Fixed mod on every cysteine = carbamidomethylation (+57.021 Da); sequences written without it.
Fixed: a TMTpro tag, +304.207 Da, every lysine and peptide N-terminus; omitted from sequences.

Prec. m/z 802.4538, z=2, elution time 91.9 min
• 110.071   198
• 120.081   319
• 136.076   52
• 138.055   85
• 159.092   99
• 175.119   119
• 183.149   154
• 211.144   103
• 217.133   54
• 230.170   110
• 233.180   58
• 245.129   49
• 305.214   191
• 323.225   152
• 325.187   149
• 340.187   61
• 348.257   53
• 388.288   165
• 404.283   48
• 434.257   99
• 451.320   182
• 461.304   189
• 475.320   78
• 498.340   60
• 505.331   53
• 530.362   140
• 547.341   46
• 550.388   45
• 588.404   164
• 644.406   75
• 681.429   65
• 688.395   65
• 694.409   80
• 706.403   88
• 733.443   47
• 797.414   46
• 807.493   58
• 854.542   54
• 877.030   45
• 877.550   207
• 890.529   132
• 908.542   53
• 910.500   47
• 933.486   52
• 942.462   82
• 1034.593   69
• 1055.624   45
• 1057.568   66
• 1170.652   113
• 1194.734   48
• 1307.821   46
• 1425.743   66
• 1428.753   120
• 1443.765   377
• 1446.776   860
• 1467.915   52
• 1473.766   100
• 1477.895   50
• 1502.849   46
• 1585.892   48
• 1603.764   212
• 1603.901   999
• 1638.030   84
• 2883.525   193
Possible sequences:
- ELFLTFVTSSR (0.99)
PTMs: only the fixed ones
Elemental formula: C68[13C]7H119N15[15N]2O21
Precursor mass error: -0.7 ppm
Intensity explained: 29%
Backbone bonds with an ion: 6 of 10
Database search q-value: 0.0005
Protein: Aldehyde oxidase 1 (Aox1, Q9Z0U5)
Location: 608-618
Taxon: Rattus norvegicus
Order not fixed by the main ion series: F6-S10
Fragment annotation: y1 +R 175.12 | y7 797.41 | y8 +L 910.50 | y9 +F 1057.57 | y10 +L 1170.65 | b1 +E 434.26 | b2 +L 547.34 | b3 +F 694.41 | b4 +L 807.49 | b5 +T 908.54 | b5-H2O 890.53 | precursor 1603.90 | immonium F 120.08 | cleaved tag 305.21

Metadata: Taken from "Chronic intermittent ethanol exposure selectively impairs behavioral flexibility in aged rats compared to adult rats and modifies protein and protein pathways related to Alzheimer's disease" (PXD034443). The biological source of the sample is Rattus norvegicus. Conditions of this sample: material: hippocampus; time: aged (70 weeks old at start); tmt mix: ethanol gavage and water gavage rats; fraction: 21. The peptides come from proteins digested with trypsin. Instrument: Q Exactive HF.